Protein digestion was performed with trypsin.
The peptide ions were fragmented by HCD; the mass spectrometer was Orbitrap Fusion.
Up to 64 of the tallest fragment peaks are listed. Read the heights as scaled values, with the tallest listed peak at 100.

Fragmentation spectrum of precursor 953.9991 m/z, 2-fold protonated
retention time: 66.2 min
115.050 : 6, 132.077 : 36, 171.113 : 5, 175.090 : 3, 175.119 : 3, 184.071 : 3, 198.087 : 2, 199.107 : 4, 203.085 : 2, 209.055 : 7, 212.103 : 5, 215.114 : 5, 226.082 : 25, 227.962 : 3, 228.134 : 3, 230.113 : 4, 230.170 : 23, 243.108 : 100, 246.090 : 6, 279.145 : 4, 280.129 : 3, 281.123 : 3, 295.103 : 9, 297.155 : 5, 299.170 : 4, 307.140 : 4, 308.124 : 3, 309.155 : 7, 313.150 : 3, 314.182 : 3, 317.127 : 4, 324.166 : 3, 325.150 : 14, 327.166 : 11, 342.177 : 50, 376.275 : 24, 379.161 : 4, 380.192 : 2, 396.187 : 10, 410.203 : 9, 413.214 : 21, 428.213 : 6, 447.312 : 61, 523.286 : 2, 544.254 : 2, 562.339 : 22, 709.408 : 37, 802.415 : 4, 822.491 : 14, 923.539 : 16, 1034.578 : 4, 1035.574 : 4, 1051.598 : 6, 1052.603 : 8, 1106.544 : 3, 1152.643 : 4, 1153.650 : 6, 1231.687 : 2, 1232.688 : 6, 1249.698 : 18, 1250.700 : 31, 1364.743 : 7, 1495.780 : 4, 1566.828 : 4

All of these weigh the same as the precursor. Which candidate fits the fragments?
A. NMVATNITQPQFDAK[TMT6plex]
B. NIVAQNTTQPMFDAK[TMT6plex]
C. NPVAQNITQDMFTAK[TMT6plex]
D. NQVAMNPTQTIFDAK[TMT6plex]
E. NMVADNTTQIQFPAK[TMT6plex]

Option D. b and y ions with a match: 5 for A, 5 for B, 3 for C, 13 for D and 3 for E.

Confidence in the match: confident
Annotated peaks: 376.275 y1; 447.312 y2; 562.339 y3; 709.408 y4; 822.491 y5; 923.539 y6; 1051.598 y7; 1152.643 y8; 1249.698 y9; 243.108 b2; 342.177 b3; 413.214 b4; 544.254 b5; 1034.578 y7-NH3; 1231.687 y9-H2O; 226.082 b2-NH3; 324.166 b3-H2O; 325.150 b3-NH3; 396.187 b4-NH3; 215.114 a2; 314.182 a3; 171.113 internal-VA; 175.090 internal-AM-CO; 199.107 internal-PT; 203.085 internal-AM; 212.103 internal-NP; 228.134 internal-QV; 230.113 internal-TQ; 246.090 internal-MN; 299.170 internal-QVA; 309.155 internal-PTQ-H2O; 313.150 internal-NPT; 317.127 internal-AMN; 327.166 internal-PTQ; 428.213 internal-PTQT; 230.170 intact tag; 1035.574 y7-NH3 iso1; 1153.650 y8 iso1